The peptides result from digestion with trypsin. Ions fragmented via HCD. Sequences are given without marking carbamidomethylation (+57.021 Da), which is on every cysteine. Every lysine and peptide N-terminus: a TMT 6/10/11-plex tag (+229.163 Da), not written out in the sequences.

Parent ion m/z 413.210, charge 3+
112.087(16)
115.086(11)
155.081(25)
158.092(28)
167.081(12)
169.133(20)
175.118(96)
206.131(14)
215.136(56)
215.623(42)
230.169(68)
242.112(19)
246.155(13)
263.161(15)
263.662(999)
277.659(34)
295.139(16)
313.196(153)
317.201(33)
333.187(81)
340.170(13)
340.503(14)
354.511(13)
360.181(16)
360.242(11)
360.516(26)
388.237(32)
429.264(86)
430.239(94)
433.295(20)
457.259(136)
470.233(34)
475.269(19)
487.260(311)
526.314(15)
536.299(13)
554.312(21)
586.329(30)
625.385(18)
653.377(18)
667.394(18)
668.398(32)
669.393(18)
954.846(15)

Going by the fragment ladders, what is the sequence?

Precursor m/z 413.210 at 3+ works out to 1236.608 Da neutral mass.

We read the y series from the C-terminus, starting from water plus a proton (19.018):
y1 175.118: +156.100 = R
y2 246.155: +71.037 = A
y3 333.187: +87.032 = S
y4 430.239: +97.052 = P
y5 487.260: +57.021 = G
y6 586.329: +99.069 = V
MH+ - last y ion: 651.29 = unidentified residues

For the b series, read from the N-terminus and start from a proton (1.007):
b1 317.201: +316.194 = S with the terminal +229.16
b2 388.237: +71.036 = A

The complement of y 586.329 lies 264.06 from b 388.237: unidentified residues

Combined: SA(264.06 Da)VGPSAR. These steps give only the mass of each gap.

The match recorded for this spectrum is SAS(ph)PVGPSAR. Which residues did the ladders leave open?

The gap of 264.06 is S(ph)P, calculated 264.051.
The whole peptide comes to 1236.607 Da, against 1236.608 measured.

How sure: 99%
Peak labels: imm(R-NH3) (112.09), y1-NH3 (158.09), y1 (175.12), y4++ (215.62), whole tag (230.17), int GPS (242.11), y2 (246.16), b1 (317.20), y3 (333.19), a2 (360.24), b2 (388.24), y4 (430.24), b3-H3PO4 (457.26), y5-NH3 (470.23), y5 (487.26), b4-H3PO4 (554.31), y6 (586.33), b5-H3PO4 (653.38)